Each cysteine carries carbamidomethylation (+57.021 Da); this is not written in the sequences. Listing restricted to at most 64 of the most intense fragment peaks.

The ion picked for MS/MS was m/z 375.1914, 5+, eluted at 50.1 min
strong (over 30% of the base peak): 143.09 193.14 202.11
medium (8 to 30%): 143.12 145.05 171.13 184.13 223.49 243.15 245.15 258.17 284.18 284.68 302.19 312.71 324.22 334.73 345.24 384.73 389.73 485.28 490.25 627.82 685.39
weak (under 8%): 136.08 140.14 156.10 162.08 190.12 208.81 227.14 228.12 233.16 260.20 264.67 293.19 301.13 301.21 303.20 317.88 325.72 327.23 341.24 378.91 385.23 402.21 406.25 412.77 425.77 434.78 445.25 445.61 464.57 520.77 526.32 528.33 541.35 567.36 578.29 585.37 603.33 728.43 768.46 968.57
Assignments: 389.73 -> y6²⁺; 520.77 -> y8²⁺ +FD; 578.29 -> y9²⁺ +D; 627.82 -> y10²⁺ +V; 464.57 -> y11³⁺ +H; 136.08 -> imm. Y
Peptide candidates:
1. FGLYHVDFDHVNRPR: fairly confident, 90%
Calculated monoisotopic mass: 1870.9227 Da; Mass error: -1.1 ppm; Intensity explained: 7%; Bond coverage: 5 of 14; Precursor neutral mass: 1870.921 Da; Order not fixed by the main ion series: F1-Y4, F8-D9, H10-R15

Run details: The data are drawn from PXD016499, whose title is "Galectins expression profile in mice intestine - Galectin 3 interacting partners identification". The sample is from Mus musculus. Sample details: strain: C57BL/6; material: jejunum enterocytes. Proteolysis was carried out with trypsin. The experiment used HCD for fragmentation.